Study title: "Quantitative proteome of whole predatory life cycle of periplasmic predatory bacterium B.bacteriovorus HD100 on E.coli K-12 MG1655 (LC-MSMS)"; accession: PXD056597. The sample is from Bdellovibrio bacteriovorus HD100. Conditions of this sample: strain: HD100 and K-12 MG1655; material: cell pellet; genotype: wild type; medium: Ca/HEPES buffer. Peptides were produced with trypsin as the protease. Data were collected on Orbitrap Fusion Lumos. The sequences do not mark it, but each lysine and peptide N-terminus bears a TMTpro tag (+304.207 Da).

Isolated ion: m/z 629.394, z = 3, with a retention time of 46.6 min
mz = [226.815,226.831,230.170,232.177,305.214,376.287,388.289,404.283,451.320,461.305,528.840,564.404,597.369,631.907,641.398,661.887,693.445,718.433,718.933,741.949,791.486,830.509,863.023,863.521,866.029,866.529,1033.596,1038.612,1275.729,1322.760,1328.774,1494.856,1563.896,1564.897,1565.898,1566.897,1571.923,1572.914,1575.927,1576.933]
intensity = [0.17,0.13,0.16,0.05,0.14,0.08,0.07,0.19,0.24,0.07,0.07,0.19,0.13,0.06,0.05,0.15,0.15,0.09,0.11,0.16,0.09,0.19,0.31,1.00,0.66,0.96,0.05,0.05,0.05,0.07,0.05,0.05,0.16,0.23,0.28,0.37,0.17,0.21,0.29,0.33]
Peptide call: VGYKHELK (99%)
Modified residues: only the fixed ones; Matched intensity: 26%; Bonds covered: 7 of 7; Taxon: Bdellovibrio bacteriovorus; Precursor neutral mass: 1885.160 Da
Peak assignments:
451.32 y1
404.28 b1
564.40 y2
830.51 y4
741.95 y7++
661.89 b6++
693.45 y3
305.21 tag ion
597.37 b5++
718.93 b7++ iso1
718.43 b7++
376.29 a1
1322.76 b6
528.84 b4++
461.31 b2
631.91 y5++